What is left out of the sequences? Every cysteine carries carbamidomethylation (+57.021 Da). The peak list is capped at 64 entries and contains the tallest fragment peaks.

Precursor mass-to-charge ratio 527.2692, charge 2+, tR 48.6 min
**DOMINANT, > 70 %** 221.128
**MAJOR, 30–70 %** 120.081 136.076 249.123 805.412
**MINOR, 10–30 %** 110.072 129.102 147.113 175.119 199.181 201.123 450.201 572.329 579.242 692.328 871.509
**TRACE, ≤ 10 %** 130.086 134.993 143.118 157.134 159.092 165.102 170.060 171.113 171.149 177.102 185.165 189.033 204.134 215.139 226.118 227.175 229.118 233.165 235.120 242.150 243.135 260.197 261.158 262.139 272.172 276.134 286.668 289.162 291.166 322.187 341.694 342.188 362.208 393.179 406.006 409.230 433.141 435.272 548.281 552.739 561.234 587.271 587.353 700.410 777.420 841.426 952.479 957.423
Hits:
1. TFLIEGMDK, near certain, 99%
Chemical formula: C47H76N10O15S; Calculated monoisotopic mass: 1052.5212 Da; Error: +2.5 ppm; Explained intensity: 60%; From protein: UDP-glucose:glycoprotein glucosyltransferase 2 (UGGT2, Q9NYU1); Location: 830-838
What each peak is:
mz,ion
120.081,immonium F
129.102,y1-H2O
130.086,y1-NH3
147.113,y1
199.181,int. LI-CO
215.139,int. IE-CO
221.128,a2
227.175,int. LI
233.165,int. FL-CO
243.135,int. IE
249.123,b2
261.158,int. FL
262.139,y2
362.208,b3
393.179,y3
433.141,int. EGMD
450.201,y4
561.234,y5-H2O
579.242,y5
692.328,y6
805.412,y7
952.479,y8

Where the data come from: The sample originates from Homo sapiens. Enzymatic digestion was performed using trypsin. The data were collected using HCD fragmentation.